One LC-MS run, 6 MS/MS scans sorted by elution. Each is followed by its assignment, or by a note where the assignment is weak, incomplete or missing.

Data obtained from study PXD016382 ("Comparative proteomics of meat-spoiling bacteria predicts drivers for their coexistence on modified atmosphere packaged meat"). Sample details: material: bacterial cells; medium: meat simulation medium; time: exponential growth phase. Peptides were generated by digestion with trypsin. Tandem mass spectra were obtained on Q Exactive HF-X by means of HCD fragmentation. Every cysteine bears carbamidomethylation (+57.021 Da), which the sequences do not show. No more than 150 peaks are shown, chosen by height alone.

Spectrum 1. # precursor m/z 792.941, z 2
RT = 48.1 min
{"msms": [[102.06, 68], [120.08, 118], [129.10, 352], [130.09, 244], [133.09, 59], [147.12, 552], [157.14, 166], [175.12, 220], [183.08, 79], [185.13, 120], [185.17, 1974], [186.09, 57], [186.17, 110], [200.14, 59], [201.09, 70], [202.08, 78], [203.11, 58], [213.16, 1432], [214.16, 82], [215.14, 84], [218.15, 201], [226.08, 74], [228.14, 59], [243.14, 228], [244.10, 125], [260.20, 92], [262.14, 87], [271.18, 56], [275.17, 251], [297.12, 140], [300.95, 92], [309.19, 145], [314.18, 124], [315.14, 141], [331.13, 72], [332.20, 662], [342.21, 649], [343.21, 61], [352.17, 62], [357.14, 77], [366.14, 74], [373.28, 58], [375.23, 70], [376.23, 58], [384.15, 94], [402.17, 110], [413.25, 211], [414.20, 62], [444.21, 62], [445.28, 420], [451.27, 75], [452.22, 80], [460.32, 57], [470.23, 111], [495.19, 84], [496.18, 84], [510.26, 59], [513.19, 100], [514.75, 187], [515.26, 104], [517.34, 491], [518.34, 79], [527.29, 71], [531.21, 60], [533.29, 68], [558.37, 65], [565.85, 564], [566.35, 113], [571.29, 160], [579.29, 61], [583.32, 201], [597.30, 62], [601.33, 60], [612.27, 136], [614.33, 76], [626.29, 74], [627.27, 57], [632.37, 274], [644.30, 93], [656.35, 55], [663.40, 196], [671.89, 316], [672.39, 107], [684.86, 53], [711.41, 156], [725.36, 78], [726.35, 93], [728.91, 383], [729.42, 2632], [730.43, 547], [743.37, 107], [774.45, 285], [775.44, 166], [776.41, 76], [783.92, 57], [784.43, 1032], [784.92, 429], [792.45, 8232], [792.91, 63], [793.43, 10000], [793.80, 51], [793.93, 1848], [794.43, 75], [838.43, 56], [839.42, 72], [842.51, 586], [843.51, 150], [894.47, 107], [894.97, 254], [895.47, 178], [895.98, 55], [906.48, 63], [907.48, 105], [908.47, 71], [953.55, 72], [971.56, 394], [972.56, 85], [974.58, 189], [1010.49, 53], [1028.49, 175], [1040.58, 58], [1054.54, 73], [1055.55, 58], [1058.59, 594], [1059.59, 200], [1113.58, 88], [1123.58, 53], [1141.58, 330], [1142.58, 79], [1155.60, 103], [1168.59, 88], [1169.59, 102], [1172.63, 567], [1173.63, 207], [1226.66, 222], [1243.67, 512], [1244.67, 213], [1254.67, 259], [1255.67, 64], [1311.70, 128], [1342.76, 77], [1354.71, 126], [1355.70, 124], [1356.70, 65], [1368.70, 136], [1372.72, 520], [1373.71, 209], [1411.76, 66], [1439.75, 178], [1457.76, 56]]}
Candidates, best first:
* VIEANSELPN(deam)GSLIK (prob. 0.99)
Fragment annotation:
- imm(E), 102.06
- y1-H2O, 129.10
- y1-NH3, 130.09
- y1, 147.12
- internal EA-H2O, 183.08
- a2, 185.17
- internal AN, 186.09
- a2 isotope, 186.17
- internal EA, 201.09
- internal NS, 202.08
- b2, 213.16
- b2 isotope, 214.16
- internal IE-CO, 215.14
- internal IE, 243.14
- y2, 260.20
- internal EAN-H2O, 297.12
- internal IEA, 314.18
- internal EAN, 315.14
- internal NSE, 331.13
- b3, 342.21
- b3 isotope, 343.21
- internal PN(deam)GS, 357.14
- y3, 373.28
- internal EANS, 402.17
- b4, 413.25
- internal NSEL, 444.21
- y4, 460.32
- internal PN(deam)GSL, 470.23
- b5-NH3, 510.26
- y5, 517.34
- y5 isotope, 518.34
- b5, 527.29
- internal PN(deam)GSLI, 583.32
- b6, 614.33
- y6, 632.37
- y7-H2O, 711.41
- y7, 729.42
- y7 isotope, 730.43
- b7, 743.37
- parent-NH3++, 784.43
- parent-NH3++ isotope, 784.92
- b8-NH3, 839.42
- y8, 842.51
- y8 isotope, 843.51
- y9-H2O, 953.55
- y9, 971.56
- y9 isotope, 972.56
- y10-H2O, 1040.58
- y10, 1058.59
- y10 isotope, 1059.59
- y11-NH3, 1155.60
- y11, 1172.63
- y11 isotope, 1173.63
- y12, 1243.67
- y12 isotope, 1244.67
- y13-H2O, 1354.71
- y13-NH3, 1355.70
- y13-NH3 isotope, 1356.70
- y13, 1372.72
- y13 isotope, 1373.71

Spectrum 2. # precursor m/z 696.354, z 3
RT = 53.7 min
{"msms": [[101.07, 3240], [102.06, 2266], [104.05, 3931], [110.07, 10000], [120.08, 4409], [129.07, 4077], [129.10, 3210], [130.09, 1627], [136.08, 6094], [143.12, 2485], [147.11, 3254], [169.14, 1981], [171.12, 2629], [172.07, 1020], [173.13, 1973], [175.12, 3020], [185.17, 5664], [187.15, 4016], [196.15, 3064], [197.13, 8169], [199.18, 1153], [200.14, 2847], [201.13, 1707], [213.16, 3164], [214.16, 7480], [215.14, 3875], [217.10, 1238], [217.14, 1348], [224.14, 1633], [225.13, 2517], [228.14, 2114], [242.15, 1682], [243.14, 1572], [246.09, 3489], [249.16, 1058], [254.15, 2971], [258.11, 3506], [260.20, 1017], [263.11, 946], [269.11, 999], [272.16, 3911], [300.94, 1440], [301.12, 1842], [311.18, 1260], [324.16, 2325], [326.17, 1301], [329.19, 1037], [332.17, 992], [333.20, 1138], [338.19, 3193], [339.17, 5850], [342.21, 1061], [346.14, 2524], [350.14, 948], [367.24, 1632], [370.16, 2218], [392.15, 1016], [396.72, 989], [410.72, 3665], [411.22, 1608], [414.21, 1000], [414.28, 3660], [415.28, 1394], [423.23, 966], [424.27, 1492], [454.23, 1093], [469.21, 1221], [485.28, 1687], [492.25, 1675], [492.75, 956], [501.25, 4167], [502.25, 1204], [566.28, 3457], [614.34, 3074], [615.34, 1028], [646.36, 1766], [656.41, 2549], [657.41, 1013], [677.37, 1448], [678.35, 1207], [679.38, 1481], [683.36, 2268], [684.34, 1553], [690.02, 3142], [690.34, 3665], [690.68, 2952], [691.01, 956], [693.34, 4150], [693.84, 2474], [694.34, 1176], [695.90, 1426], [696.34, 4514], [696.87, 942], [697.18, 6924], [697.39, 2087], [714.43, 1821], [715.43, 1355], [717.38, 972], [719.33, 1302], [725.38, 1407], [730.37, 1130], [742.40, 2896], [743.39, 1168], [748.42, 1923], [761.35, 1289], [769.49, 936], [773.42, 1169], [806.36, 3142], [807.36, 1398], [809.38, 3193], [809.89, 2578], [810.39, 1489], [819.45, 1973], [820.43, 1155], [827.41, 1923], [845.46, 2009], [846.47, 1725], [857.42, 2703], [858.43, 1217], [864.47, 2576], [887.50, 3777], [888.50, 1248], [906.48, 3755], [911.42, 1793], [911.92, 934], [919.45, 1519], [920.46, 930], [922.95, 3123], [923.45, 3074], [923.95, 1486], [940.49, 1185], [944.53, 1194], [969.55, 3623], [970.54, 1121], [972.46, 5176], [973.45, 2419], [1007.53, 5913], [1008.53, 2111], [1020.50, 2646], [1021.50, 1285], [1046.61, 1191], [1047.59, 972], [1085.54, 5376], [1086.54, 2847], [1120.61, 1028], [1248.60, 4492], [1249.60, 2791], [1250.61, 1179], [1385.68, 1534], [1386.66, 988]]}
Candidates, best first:
* QINITMHYLDDQLYYR with an M+1 precursor (prob. 0.99)
Fragment annotation:
- a1, 101.07
- imm(M), 104.05
- imm(H), 110.07
- imm(Y), 136.08
- y1, 175.12
- a2, 214.16
- b2-H2O, 224.14
- b2-NH3, 225.13
- b2, 242.15
- internal NIT-H2O, 311.18
- internal NIT, 329.19
- y2, 338.19
- b3-NH3, 339.17
- b7-H2O++, 410.72
- b7-H2O++ isotope, 411.22
- b8-H2O++, 492.25
- b8-H2O++ isotope, 492.75
- y3, 501.25
- y4, 614.34
- y4 isotope, 615.34
- b6-H2O, 683.36
- b6-NH3, 684.34
- parent-H2O+++, 690.02
- y10++, 693.34
- y10++ isotope, 693.84
- y10++ 2nd isotope, 694.34
- y5-NH3, 725.38
- y5, 742.40
- y12++, 809.38
- y12++ isotope, 809.89
- y12++ 2nd isotope, 810.39
- b7-H2O, 820.43
- y6, 857.42
- y6 isotope, 858.43
- y14++, 922.95
- y14++ isotope, 923.45
- y14++ 2nd isotope, 923.95
- y7, 972.46
- y7 isotope, 973.45
- y8, 1085.54
- y8 isotope, 1086.54
- y9, 1248.60
- y9 isotope, 1249.60
- y9 2nd isotope, 1250.61
- y10, 1385.68

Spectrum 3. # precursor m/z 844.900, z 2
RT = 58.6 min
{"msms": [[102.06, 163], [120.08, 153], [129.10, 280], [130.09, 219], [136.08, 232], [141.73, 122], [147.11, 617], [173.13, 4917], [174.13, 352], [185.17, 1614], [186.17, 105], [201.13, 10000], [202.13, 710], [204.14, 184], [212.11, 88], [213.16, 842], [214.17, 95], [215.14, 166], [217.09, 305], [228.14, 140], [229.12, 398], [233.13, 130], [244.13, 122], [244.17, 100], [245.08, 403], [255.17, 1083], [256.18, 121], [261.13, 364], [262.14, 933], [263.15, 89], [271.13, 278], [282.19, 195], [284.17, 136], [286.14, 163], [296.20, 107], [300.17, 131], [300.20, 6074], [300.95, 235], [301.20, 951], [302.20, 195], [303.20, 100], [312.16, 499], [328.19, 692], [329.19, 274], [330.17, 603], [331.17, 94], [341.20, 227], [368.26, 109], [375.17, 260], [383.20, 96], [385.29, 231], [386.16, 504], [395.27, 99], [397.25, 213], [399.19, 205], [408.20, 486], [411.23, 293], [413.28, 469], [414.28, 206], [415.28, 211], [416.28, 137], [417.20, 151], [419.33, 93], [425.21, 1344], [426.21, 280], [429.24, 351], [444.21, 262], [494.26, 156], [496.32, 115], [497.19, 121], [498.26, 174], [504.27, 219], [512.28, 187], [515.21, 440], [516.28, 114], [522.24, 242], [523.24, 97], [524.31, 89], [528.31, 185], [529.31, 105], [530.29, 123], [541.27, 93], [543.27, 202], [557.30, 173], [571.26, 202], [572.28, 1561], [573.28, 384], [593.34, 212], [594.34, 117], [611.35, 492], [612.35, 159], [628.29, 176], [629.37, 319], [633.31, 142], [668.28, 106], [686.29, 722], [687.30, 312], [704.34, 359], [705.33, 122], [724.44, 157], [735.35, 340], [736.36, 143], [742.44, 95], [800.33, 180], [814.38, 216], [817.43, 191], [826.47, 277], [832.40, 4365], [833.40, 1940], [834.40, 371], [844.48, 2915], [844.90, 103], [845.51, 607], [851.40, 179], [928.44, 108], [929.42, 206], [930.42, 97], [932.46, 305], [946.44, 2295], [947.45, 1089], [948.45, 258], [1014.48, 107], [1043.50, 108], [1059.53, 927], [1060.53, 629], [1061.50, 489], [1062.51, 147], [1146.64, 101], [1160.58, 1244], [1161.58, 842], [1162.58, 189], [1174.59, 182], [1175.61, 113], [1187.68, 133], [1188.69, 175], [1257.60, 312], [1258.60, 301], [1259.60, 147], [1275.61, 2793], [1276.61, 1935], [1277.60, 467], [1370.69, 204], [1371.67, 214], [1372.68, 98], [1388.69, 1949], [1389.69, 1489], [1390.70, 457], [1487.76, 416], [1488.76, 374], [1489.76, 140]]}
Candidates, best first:
* (fo)-IEDELEDLAEYHGK (prob. 0.40)
Fragment annotation:
- imm(E), 102.06
- y1-H2O, 129.10
- y1-NH3, 130.09
- imm(Y), 136.08
- y1, 147.11
- y2, 204.14
- b2, 271.13
- y3, 341.20
- b3, 386.16
- b4-H2O, 497.19
- y4, 504.27
- b4, 515.21
- b5, 628.29
- y5, 633.31
- y7, 817.43
- parent++, 844.90
- y8, 932.46
- y9-H2O, 1043.50
- y9, 1061.50
- y9 isotope, 1062.51
- y10, 1174.59

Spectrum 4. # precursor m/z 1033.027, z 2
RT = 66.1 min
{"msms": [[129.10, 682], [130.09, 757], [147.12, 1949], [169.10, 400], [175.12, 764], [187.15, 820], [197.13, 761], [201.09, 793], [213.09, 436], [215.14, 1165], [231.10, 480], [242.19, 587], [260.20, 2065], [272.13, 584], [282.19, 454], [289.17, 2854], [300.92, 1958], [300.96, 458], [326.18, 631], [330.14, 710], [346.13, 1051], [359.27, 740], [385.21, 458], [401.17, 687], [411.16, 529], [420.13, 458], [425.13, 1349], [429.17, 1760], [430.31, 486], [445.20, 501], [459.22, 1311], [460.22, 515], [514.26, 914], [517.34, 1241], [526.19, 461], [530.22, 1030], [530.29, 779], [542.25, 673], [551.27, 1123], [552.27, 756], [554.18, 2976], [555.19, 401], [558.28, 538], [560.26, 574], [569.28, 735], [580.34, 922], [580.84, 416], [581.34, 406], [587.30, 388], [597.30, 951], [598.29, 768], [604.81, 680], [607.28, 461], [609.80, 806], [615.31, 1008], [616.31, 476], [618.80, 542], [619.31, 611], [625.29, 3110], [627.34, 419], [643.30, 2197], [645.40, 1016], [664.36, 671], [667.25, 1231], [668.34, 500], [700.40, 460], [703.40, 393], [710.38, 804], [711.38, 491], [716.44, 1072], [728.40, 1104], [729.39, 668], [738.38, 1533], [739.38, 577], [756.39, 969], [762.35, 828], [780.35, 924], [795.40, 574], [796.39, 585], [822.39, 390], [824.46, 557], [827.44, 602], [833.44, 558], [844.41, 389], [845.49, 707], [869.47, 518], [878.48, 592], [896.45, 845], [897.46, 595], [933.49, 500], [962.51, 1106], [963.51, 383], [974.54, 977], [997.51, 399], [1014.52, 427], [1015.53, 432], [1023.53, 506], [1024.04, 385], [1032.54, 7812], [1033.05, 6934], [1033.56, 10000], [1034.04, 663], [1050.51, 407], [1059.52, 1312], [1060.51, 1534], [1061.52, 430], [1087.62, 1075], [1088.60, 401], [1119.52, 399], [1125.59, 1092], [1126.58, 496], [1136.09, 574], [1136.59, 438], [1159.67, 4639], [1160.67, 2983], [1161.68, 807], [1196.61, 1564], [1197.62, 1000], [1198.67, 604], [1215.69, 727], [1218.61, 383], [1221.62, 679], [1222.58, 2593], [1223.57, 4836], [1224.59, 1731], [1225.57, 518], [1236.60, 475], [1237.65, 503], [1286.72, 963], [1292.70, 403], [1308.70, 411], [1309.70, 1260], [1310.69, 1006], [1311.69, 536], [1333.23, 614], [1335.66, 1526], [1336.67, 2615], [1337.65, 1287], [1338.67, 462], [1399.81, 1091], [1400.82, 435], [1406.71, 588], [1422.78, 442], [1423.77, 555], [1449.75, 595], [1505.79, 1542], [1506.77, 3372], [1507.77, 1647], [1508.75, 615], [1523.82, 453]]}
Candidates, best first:
* LTEDVGLIYYTMIFDNR with an M+2 precursor (prob. 0.99)
Fragment annotation:
- y1, 175.12
- a2, 187.15
- b2-H2O, 197.13
- b2, 215.14
- y2, 289.17
- b3-H2O, 326.18
- b4, 459.22
- b4 isotope, 460.22
- a5, 530.29
- y4, 551.27
- y4 isotope, 552.27
- b5, 558.28
- b6-H2O, 597.30
- b6, 615.31
- b6 isotope, 616.31
- y5, 664.36
- a7, 700.40
- b7-H2O, 710.38
- b7-H2O isotope, 711.38
- b7, 728.40
- b7 isotope, 729.39
- y6, 795.40
- y7, 896.45
- y7 isotope, 897.46
- y8, 1059.52
- y8 isotope, 1060.51
- y8 2nd isotope, 1061.52
- y9, 1222.58
- y9 isotope, 1223.57
- y10, 1335.66

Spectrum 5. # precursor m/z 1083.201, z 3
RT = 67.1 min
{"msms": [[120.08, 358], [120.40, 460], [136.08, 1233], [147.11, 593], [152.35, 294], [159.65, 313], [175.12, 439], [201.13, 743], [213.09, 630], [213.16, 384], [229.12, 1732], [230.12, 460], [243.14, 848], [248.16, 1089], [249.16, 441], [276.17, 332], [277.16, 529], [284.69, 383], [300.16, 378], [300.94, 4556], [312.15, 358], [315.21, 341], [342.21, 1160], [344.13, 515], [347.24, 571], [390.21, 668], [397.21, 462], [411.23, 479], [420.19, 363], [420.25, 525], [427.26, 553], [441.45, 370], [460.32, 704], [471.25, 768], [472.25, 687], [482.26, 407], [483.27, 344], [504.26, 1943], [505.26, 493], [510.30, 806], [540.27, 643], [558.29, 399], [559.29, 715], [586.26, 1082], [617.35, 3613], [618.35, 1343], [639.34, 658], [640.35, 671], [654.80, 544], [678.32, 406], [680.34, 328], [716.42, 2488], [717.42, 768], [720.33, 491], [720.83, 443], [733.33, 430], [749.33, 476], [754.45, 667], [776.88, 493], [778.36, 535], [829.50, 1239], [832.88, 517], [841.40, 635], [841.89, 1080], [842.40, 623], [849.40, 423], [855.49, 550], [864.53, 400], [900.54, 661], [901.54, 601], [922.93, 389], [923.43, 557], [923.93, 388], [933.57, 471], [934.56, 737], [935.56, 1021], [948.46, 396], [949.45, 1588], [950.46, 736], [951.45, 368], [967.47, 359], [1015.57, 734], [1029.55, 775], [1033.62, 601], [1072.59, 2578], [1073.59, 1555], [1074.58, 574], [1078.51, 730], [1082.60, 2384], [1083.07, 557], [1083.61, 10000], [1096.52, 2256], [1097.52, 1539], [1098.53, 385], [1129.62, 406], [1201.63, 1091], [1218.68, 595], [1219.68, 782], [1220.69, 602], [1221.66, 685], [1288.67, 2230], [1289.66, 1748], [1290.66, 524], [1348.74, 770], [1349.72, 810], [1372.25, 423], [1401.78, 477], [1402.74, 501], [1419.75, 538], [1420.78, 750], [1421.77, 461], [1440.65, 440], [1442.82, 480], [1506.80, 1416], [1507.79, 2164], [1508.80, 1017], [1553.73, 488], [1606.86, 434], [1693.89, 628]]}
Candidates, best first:
* ETGAYRDGVFPDMLEYLSEGDALVLNNTR with an M+2 precursor (prob. 0.99)
Fragment annotation:
- imm(F), 120.08
- imm(Y), 136.08
- y1, 175.12
- b2-H2O, 213.09
- y2, 276.17
- internal DAL, 300.16
- internal PDM, 344.13
- y3, 390.21
- y4, 504.26
- y4 isotope, 505.26
- internal PDMLE, 586.26
- y5, 617.35
- y5 isotope, 618.35
- b12++, 654.80
- b6, 678.32
- y6, 716.42
- y6 isotope, 717.42
- b13++, 720.33
- b13++ isotope, 720.83
- b14++, 776.88
- y7, 829.50
- b15-NH3++, 832.88
- b15++, 841.40
- y8, 900.54
- y8 isotope, 901.54
- b16++, 922.93
- b16++ isotope, 923.43
- b16++ 2nd isotope, 923.93
- b9, 949.45
- b9 isotope, 950.46
- b9 2nd isotope, 951.45
- y9, 1015.57
- y10, 1072.59
- y10 isotope, 1073.59
- b10-H2O, 1078.51
- b10, 1096.52
- b10 isotope, 1097.52
- b10 2nd isotope, 1098.53
- y11, 1201.63
- y12, 1288.67
- y13, 1401.78
- y15, 1693.89

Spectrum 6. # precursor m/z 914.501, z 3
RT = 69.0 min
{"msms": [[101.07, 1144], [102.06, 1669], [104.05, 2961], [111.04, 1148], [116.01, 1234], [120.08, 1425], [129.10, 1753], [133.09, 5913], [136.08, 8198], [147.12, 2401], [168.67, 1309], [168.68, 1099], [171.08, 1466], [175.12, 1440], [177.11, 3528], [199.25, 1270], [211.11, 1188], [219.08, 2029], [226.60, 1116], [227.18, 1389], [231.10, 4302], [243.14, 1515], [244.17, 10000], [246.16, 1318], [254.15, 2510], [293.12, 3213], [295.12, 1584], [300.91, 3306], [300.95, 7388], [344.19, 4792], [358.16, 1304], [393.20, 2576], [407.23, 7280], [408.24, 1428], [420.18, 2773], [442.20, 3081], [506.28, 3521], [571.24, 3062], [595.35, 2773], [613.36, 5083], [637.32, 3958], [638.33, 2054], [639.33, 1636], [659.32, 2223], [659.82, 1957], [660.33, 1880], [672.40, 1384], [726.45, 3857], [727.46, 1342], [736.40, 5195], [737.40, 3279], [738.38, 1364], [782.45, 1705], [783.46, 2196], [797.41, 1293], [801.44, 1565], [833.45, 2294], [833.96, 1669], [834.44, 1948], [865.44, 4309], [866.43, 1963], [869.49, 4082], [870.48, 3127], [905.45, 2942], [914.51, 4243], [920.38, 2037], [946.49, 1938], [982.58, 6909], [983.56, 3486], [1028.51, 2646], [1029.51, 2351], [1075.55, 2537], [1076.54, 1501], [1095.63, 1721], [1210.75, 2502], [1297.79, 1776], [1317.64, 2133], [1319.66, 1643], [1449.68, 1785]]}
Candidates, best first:
* TELVGLIGYEPSEQEIISYVLYPK with an M+1 precursor (prob. 0.99)
Fragment annotation:
- imm(Q), 101.07
- imm(E), 102.06
- y1-H2O, 129.10
- imm(Y), 136.08
- y1, 147.12
- b2, 231.10
- y2, 244.17
- b3, 344.19
- y3, 407.23
- y3 isotope, 408.24
- internal PSEQ, 442.20
- internal PSEQE, 571.24
- b6-H2O, 595.35
- b6, 613.36
- b7, 726.45
- b7 isotope, 727.46
- y6, 782.45
- y6 isotope, 783.46
- y14++, 833.45
- y14++ isotope, 833.96
- y7, 869.49
- y7 isotope, 870.48
- y8, 982.58